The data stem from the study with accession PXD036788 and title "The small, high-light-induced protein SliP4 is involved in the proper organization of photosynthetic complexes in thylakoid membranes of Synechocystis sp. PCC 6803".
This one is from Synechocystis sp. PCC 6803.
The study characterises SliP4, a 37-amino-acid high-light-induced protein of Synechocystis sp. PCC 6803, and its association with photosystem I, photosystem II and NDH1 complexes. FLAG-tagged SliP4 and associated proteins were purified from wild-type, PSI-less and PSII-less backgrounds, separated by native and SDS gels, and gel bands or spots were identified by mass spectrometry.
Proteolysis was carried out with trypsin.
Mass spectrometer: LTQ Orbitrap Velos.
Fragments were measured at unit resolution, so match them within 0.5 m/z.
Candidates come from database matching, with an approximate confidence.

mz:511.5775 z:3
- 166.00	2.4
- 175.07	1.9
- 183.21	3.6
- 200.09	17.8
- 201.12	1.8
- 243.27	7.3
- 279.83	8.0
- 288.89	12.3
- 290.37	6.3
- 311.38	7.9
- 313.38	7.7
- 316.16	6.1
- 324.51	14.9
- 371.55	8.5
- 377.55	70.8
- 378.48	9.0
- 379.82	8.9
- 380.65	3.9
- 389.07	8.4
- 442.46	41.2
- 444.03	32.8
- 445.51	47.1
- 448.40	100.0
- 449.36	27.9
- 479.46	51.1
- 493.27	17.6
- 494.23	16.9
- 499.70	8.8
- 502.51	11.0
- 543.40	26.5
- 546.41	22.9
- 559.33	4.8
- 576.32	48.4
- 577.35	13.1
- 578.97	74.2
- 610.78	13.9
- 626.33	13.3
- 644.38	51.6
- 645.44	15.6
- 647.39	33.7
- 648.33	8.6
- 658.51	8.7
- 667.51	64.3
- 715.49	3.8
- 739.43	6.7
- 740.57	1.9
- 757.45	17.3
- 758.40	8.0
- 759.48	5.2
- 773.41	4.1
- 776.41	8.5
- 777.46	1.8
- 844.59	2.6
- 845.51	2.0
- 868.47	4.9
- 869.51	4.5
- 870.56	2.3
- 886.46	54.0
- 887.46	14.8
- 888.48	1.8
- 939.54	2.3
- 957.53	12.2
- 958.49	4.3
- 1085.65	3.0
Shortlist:
  AQLEN[+0.9840]SLEAQASDR (confidence 95%)
Mods: deamidation on N5
Theoretical neutral mass: 1531.7114 Da
Precursor mass error: -0.5 ppm
Backbone bonds with an ion: 9 of 13
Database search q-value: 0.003
Source protein: NAD(P)H-quinone oxidoreductase subunit O (ndhO, P74771)
Precursor neutral mass: 1531.711 Da
Peak labels: 183.21 is b2-NH3; 200.09 is b2; 288.89 is y5++; 313.38 is b3; 324.51 is y6++; 389.07 is y7++; 444.03 is b8++; 445.51 is y8++; 448.40 is y4; 449.36 is y4 13C; 479.46 is b9++; 543.40 is b10++; 546.41 is y10++; 559.33 is y5-NH3; 576.32 is y5; 577.35 is y5 13C; 578.97 is b11++; 610.78 is y11++; 626.33 is b6-H2O; 644.38 is b6; 645.44 is b6 13C; 647.39 is y6; 648.33 is y6 13C; 658.51 is y12-H2O++; 667.51 is y12++; 739.43 is b7-H2O; 740.57 is b7-H2O 13C; 757.45 is b7; 758.40 is b7 13C; 776.41 is y7; 777.46 is y7 13C; 868.47 is b8-H2O; 886.46 is b8; 887.46 is b8 13C; 939.54 is b9-H2O; 957.53 is b9; 1085.65 is b10